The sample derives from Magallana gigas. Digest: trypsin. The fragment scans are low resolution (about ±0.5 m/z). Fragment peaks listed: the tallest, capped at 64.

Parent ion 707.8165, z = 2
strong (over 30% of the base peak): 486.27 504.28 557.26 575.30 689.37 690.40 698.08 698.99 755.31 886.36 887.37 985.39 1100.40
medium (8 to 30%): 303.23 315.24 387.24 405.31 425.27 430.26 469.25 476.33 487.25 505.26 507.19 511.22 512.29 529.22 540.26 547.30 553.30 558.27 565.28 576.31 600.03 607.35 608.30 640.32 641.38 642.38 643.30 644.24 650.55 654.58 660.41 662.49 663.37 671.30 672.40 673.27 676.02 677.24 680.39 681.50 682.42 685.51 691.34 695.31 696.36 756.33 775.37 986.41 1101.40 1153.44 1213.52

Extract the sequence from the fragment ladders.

The precursor at m/z 707.8165, charge 2+, has a neutral mass of 1413.618 Da.

y series, C-terminal residue first, counted from water plus a proton (19.018):
y? 425.27: +406.25 = a stretch that the mass alone does not identify
y? 553.30: +128.03 = K/Q
y? 640.32: +87.02 = S
y? 755.31: +114.99 = D
y? 886.36: +131.05 = M
y? 985.39: +99.03 = V
y? 1100.40: +115.01 = D
y? 1213.52: +113.12 = L/I
Whole peptide (MH+) minus the last y ion: 201.11 = a gap, perhaps N + S

Starting from a proton (1.007), the b series reads from the N-terminus:
b? 315.24: +314.23 = a gap, perhaps K/Q + W
b? 430.26: +115.02 = D
b? 529.22: +98.96 = V
b? 660.41: +131.19 = M
b? 775.37: +114.96 = D
b? 1153.44: +378.07 = a stretch that the mass alone does not identify
Beyond the last b ion, up to the whole peptide (MH+, less water): 243.18 = a gap, perhaps D + K/Q, or E + N, or G + W, or R + S

Between the cleavages of b 1153.44 and y 425.27, by the precursor mass: 163.08 = Y

Together the steps give [201.11]LDVMDS(K/Q)Y[243.18], with each open stretch written as its mass. Each L may be isoleucine.

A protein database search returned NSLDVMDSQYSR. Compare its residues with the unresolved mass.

The gap of 201.11 is NS, calculated 201.075.
The gap of 243.18 is SR, calculated 243.133.
Peptide mass: 1413.619 Da (calculated).

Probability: 0.99
Assigned peaks:
  886.36 y7
  698.99 precursor-H2O++
  755.31 y6
  1100.40 y9
  985.39 y8
  887.37 y7 isotope
  640.32 y5
  529.22 b5
  607.35 y10++
  1101.40 y9 isotope
  430.26 b4
  425.27 y3
  775.37 b7
  1213.52 y10
  756.33 y6 isotope
  660.41 b6
  511.22 b5-H2O
  641.38 y5 isotope
  553.30 y4
  986.41 y8 isotope
  315.24 b3
  1153.44 b10